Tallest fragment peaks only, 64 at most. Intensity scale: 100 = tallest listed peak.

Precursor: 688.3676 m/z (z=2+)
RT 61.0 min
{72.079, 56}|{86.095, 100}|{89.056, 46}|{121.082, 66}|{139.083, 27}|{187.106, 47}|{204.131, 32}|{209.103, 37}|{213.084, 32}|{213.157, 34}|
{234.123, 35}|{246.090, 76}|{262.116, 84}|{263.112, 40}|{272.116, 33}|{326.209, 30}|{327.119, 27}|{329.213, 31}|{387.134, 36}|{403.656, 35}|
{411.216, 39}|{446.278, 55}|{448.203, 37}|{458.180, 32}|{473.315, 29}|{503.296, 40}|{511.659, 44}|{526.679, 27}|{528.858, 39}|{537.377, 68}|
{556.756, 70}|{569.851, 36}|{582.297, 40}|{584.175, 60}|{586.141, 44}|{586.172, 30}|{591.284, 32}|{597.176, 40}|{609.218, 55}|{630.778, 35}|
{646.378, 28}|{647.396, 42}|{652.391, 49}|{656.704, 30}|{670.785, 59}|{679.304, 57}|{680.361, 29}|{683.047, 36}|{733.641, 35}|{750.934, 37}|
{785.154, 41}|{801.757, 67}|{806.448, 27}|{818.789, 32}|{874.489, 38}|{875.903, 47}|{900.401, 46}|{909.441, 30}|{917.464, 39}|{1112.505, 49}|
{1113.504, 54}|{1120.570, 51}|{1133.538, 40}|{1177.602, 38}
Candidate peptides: not identified
Precursor neutral mass: 1374.721 Da

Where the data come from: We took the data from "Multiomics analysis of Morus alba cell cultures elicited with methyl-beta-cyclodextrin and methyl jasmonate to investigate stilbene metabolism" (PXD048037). Sample: Morus alba. Sample details: material: suspension culture cells; extract: total protein, phenol extraction, tryptic digest; time: 24 h. The protease here was trypsin. Fragment spectra were generated by CID and measured on 6550 iFunnel Q-TOF LC/MS.